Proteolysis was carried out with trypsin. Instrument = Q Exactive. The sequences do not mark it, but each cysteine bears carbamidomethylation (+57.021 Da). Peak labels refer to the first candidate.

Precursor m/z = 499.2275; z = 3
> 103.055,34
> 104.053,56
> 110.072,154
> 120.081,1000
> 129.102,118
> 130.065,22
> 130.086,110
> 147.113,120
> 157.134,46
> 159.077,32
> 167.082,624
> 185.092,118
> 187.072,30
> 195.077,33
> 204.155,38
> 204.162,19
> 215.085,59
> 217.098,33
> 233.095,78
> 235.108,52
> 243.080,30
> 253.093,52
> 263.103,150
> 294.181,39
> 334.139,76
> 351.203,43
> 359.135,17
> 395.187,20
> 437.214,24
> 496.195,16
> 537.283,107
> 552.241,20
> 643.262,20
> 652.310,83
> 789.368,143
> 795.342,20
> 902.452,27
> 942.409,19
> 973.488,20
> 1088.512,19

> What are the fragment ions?
104.053 (imm. M) | 110.072 (imm. H) | 120.081 (imm. F) | 129.102 (y1-H2O) | 130.086 (y1-NH3) | 147.113 (y1) | 159.077 (DA-CO internal) | 187.072 (DA internal) | 233.095 (a2) | 235.108 (FD-CO internal) | 243.080 (b2-H2O) | 253.093 (HD internal) | 263.103 (FD internal) | 294.181 (y2) | 334.139 (FDA internal) | 351.203 (y3) | 359.135 (DWG internal) | 395.187 (y6(2+)) | 437.214 (DALH internal) | 496.195 (HDWG internal) | 537.283 (y4) | 652.310 (y5) | 789.368 (y6) | 902.452 (y7) | 973.488 (y8) | 1088.512 (y9)

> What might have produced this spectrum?
* EMFDALHDWGFK	99%

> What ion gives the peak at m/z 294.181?
The ion y2 accounts for m/z 294.181: the last 2 residues (FK), charge 1+.